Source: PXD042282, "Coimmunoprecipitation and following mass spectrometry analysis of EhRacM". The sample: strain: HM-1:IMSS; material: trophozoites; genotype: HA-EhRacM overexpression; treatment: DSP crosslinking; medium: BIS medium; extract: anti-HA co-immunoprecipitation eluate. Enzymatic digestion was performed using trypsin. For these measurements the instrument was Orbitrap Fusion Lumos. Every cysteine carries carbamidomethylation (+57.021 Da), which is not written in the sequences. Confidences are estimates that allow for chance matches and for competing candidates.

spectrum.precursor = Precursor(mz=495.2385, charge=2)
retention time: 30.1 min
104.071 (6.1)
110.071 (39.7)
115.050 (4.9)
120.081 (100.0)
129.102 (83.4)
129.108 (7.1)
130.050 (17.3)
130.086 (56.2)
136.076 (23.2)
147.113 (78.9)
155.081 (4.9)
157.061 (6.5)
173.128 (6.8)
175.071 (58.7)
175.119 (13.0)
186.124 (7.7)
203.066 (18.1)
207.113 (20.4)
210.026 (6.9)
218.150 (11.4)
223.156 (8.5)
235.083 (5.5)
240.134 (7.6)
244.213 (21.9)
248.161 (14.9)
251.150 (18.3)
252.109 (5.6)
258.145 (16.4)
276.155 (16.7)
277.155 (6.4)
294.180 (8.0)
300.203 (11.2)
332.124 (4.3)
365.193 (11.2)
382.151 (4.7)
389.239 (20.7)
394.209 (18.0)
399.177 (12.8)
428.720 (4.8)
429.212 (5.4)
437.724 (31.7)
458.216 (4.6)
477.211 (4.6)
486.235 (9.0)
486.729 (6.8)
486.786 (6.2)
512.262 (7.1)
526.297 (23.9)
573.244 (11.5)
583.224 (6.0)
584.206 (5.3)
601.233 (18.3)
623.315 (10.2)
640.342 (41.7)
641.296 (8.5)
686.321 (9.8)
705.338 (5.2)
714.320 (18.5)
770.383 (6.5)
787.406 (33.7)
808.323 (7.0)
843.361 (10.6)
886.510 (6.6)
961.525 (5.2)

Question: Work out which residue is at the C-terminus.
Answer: Lysine (K).

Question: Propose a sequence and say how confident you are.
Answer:
1. DSFNHLEK - 0.99

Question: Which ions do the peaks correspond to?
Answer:
120.081 Imm-F
129.102 y1-18
147.113 y1
175.071 a2
130.086 y1-17
640.342 y5
110.071 Imm-H
787.406 y6
437.724 y7^2
526.297 y4
389.239 y3
714.320 b6
601.233 b5
251.150 int(HL)
203.066 b2
394.209 y6^2
276.155 y2
258.145 y2-18
399.177 int(FNH)
573.244 a5
365.193 int(NHL)
843.361 b7
623.315 y5-17
686.321 a6
486.235 precursor-18^2
223.156 int(HL-28)
512.262 int(FNHL)
486.729 precursor-17^2
770.383 y6-17
583.224 b5-18
252.109 int(NH)
429.212 y7-17^2
584.206 b5-17
428.720 y7-18^2
332.124 b3-18

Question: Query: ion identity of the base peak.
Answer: It is Imm-F at m/z 120.081: the immonium ion of phenylalanine.

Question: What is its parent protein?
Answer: Ras-related protein Rab-7b (EHI_082070, A0A8U0WNY7), residues 93 to 100.

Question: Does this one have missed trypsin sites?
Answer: No missed sites.

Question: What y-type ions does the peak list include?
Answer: y1, y2, y3, y4, y5, y6 and y7.